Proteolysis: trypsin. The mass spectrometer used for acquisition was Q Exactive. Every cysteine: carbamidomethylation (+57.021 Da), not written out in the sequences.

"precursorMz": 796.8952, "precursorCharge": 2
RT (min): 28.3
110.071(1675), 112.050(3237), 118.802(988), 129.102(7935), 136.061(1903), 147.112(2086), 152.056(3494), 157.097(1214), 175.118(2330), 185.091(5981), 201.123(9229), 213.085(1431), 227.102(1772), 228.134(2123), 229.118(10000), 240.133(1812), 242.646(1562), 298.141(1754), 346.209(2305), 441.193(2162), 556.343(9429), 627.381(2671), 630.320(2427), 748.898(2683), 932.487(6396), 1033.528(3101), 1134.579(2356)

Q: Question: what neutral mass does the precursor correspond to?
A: 1591.776 Da, i.e. (m/z − 1.00728) × 2.

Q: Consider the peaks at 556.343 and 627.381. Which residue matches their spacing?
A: The residue mass of alanine (A) is 71.037, which matches the gap of 71.038.

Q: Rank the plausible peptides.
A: VEETTTSAM[Oxidation]APLAGAK
Conf.: 99%

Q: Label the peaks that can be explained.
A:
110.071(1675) ?, 112.050(3237) ?, 118.802(988) ?, 129.102(7935) y1-H2O, 136.061(1903) ?, 147.112(2086) y1, 152.056(3494) ?, 157.097(1214) ?, 175.118(2330) ?, 185.091(5981) ?, 201.123(9229) a2, 213.085(1431) ?, 227.102(1772) ?, 228.134(2123) ?, 229.118(10000) b2, 240.133(1812) ?, 242.646(1562) ?, 298.141(1754) ?, 346.209(2305) y4, 441.193(2162) b4-H2O, 556.343(9429) y6, 627.381(2671) y7, 630.320(2427) ?, 748.898(2683) ?, 932.487(6396) y10, 1033.528(3101) y11, 1134.579(2356) y12

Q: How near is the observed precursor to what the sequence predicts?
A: Expected m/z 796.8954; deviation -0.3 ppm.

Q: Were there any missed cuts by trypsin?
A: No site was missed.

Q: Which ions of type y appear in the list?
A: y1, y4, y6, y7, y10, y11 and y12.